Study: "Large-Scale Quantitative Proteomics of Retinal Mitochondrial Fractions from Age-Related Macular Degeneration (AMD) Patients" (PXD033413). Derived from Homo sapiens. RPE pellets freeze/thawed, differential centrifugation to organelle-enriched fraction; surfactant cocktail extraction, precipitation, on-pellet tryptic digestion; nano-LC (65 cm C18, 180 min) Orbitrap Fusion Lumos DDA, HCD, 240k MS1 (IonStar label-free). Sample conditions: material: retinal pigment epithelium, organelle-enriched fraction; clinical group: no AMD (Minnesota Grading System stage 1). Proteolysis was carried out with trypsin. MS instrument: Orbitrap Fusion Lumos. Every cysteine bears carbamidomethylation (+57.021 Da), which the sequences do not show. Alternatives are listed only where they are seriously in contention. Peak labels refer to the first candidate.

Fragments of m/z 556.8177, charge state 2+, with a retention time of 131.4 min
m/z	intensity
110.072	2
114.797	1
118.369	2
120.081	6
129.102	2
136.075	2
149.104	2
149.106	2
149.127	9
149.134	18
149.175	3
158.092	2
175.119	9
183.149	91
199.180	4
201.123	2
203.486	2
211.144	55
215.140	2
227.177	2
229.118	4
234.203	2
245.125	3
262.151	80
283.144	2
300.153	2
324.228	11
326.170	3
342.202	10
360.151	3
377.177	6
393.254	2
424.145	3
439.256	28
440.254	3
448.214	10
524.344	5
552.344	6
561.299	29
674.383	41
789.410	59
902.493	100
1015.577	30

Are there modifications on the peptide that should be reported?
No, there is none to report.

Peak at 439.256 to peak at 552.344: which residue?
A residue mass of 113.084, that of leucine or isoleucine (L/I), matches the observed gap of 113.088.

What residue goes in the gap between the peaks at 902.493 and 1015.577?
Taking the difference yields 113.084, in agreement with leucine or isoleucine (L/I), residue mass 113.084.

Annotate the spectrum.
175.12 (y1 +R), 262.15 (y2 +S), 377.18 (y3 +D), 448.21 (y4 +A), 561.30 (y5 +L), 674.38 (y6 +I), 789.41 (y7 +D), 902.49 (y8 +L), 1015.58 (y9 +L), 211.14 (b2 +PL), 324.23 (b3 +L), 439.26 (b4 +D), 552.34 (b5 +I), 158.09 (y1-NH3), 245.13 (y2-NH3), 360.15 (y3-NH3), 183.15 (a2), 524.34 (a5), 199.18 (int LL-CO), 201.12 (int LD-CO), 227.18 (int LL), 229.12 (int LD), 300.15 (int LAD), 342.20 (int LLD)

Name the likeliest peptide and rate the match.
PLLDILADSR [99%]